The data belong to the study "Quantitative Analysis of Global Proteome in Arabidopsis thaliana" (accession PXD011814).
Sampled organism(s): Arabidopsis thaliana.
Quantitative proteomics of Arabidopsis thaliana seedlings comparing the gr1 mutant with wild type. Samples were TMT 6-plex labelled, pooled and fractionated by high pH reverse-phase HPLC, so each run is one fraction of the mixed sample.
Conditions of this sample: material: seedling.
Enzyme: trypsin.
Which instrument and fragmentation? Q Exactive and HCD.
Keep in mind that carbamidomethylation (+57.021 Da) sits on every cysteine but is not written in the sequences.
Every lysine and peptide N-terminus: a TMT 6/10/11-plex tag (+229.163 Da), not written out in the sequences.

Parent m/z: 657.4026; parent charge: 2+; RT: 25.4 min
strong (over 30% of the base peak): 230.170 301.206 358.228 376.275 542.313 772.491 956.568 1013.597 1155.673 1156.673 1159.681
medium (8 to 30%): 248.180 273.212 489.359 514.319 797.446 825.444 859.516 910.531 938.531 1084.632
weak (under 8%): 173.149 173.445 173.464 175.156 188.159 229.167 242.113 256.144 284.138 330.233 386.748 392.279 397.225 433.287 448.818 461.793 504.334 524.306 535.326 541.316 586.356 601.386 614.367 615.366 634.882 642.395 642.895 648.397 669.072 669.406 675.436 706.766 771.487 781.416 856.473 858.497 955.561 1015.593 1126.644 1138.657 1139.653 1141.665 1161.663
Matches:
#1 AGPSPWLK (prob. 0.99)
Theoretical neutral mass: 1312.7909 Da; Mass error: -0.2 ppm; Intensity explained: 61%; Backbone bonds with an ion: 7 of 7; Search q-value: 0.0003; Measured neutral mass: 1312.791 Da
Interpreted peaks: 376.275 -> y1 | 489.359 -> y2 | 675.436 -> y3 | 772.491 -> y4 | 386.748 -> y4^2+ | 859.516 -> y5 | 956.568 -> y6 | 1013.597 -> y7 | 301.206 -> b1 | 358.228 -> b2 | 542.313 -> b4 | 825.444 -> b6 | 938.531 -> b7 | 524.306 -> b4-H2O | 273.212 -> a1 | 330.233 -> a2 | 514.319 -> a4 | 797.446 -> a6 | 910.531 -> a7 | 648.397 -> p-H2O^2+ | 242.113 -> int. GPS | 256.144 -> int. PW-CO | 284.138 -> int. PW | 397.225 -> int. PWL | 230.170 -> cleaved tag